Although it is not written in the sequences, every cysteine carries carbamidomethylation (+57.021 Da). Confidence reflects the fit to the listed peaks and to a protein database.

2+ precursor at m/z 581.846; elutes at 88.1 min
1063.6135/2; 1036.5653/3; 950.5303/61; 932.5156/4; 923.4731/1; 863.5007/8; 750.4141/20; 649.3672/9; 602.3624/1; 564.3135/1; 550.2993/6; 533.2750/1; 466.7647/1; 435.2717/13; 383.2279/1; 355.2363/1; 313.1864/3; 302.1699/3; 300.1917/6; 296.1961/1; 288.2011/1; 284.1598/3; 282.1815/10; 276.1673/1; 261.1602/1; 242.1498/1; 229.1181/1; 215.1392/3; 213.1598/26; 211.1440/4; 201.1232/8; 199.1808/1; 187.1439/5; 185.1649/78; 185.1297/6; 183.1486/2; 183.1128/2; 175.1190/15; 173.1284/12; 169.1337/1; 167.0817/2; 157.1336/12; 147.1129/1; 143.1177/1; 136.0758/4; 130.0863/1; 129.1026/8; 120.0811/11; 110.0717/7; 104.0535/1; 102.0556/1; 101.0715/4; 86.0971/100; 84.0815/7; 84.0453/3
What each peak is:
Imm-L/I 86.10
Imm-F 120.08
int IS-CO 173.13
y1 175.12
int IS-H2O 183.11
a2 185.16
int LT-CO 187.14
int IS 201.12
b2 213.16
int LT 215.14
int FL 261.16
b3-H2O 282.18
int SLT-H2O 284.16
y2 288.20
b3 300.19
int SLT 302.17
y3 435.27
y8-H2O^2 466.76
y4-NH3 533.28
y4 550.30
y5 649.37
y6 750.41
y7 863.50
y8-H2O 932.52
y8 950.53
y9 1063.61
Candidate: VISLTVDFLR
Confidence: confident
Modified residues: none | Formula: C54H91N13O15 | Calculated mass: 1161.6758 Da | Explained intensity: 83% | Species: Myxococcus xanthus | Neutral mass: 1161.677 Da | Order not shown by the fragments: none

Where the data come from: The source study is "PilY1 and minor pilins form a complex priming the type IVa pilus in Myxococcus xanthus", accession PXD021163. Sample source (organism): Myxococcus xanthus DK 1622. The sample: strain: DK1622 derivative. Peptides were produced with trypsin as the protease. Data were collected on Q Exactive.